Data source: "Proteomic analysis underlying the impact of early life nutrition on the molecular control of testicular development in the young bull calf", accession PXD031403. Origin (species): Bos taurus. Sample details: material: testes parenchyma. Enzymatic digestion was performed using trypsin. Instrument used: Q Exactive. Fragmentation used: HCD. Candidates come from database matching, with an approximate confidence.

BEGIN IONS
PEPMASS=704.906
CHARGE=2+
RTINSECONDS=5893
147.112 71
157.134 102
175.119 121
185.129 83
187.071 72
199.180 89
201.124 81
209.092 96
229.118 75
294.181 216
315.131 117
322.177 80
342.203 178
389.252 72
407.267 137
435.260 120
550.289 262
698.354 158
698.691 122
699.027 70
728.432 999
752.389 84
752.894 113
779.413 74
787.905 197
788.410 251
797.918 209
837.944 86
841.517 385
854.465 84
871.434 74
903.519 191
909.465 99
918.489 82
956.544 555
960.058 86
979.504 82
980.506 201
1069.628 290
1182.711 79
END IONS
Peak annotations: y1 175.119, y3 389.252, y6 728.432, y7 841.517, y8 956.544, y9 1069.628, y10 1182.711, b2-H2O 209.092, b3-H2O 322.177, b4-H2O 435.260, b5-H2O 550.289, int(LD-CO) 201.124, int(LD) 229.118, int(ILD) 342.203
Candidate: EPILDLPLETIR (99%)
PTMs: none; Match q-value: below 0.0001; Species: Bos taurus; Neutral mass: 1407.797 Da